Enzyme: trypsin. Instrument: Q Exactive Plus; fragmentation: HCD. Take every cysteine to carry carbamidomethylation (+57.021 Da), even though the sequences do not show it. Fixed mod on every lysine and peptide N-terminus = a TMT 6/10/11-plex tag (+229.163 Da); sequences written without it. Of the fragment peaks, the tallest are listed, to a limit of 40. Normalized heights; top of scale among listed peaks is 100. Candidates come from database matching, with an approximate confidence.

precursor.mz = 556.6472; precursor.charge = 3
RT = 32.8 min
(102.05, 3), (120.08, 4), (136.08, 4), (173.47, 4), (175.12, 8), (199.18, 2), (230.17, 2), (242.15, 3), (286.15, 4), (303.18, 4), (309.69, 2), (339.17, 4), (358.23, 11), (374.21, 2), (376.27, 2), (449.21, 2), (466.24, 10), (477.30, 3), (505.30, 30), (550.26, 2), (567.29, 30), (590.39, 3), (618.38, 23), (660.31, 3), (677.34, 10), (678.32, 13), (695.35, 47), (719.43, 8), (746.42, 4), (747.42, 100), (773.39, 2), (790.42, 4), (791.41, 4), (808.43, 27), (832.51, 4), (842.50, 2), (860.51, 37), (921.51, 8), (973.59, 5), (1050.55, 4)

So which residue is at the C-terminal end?
It is arginine (R).

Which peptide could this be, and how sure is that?
QFLEILQTYQR
Estimated confidence: 0.99

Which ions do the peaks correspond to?
175.12	y1
303.18	y2
466.24	y3
567.29	y4
695.35	y5
808.43	y6
921.51	y7
1050.55	y8
358.23	b1
505.30	b2
618.38	b3
747.42	b4
860.51	b5
973.59	b6
286.15	y2-NH3
449.21	y3-NH3
550.26	y4-NH3
677.34	y5-H2O
678.32	y5-NH3
339.17	y5-H2O^2
790.42	y6-H2O
791.41	y6-NH3
842.50	b5-H2O
477.30	a2
590.39	a3
719.43	a4
832.51	a5
242.15	int. LQ
102.05	imm. E
120.08	imm. F
136.08	imm. Y
230.17	cleaved tag

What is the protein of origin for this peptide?
Putative paired amphipathic helix protein (CTHT_0054930, G0SBV5, Chaetomium thermophilum), residues 694 to 704.